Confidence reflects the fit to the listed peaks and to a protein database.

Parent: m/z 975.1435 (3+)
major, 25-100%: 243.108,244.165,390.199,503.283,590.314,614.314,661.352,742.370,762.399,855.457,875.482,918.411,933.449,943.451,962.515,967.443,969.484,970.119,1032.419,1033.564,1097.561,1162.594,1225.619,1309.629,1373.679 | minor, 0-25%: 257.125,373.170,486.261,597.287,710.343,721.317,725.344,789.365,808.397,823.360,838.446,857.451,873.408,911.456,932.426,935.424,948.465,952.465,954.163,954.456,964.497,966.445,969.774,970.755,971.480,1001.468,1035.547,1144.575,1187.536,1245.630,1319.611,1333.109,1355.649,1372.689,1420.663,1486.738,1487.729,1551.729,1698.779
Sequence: KEDLQQINQQFNQM(+15.99)EASLTASLNEK
Reliability: 99%
Modifications: oxidation on M14
Precursor error: +2.0 ppm
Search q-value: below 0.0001
Protein: EF-hand domain-containing protein (Esi_0060_0090, D8LQT7)
Taxon: Ectocarpus siliculosus
Residues whose order the peaks leave open: K1-D3, N8-Q9, E15-A16, N23-K25
Fragment ions: int. NQ at 243.108, int. QQ at 257.125, b3 at 373.170, y3 at 390.199, b4 at 486.261, y4 at 503.283, y5 at 590.314, b5-NH3 at 597.287, b5 at 614.314, y6 at 661.352, y13-H2O^2 at 710.343, b6-NH3 at 725.344, b6 at 742.370, y7 at 762.399, b7 at 855.457, y8 at 875.482, b8-NH3 at 952.465, y9 at 962.515, b9 at 1097.561, y11-H2O at 1144.575, y11 at 1162.594, b10 at 1225.619, y12-CH4SO at 1245.630, y12 at 1309.629, b11-NH3 at 1355.649, b11 at 1372.689, y13-NH3 at 1420.663, b12 at 1486.738, y14-CH4SO at 1487.729, y14 at 1551.729

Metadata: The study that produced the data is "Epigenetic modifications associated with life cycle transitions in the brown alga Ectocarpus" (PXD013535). The sample was obtained from Ectocarpus siliculosus. Sample details: strain: Ec32; material: histones from isolated nuclei; extract: acid-extracted histones, SDS-PAGE gel band, protease digest. Enzyme: trypsin. Spectra were acquired by HCD fragmentation; the instrument was Q Exactive HF-X.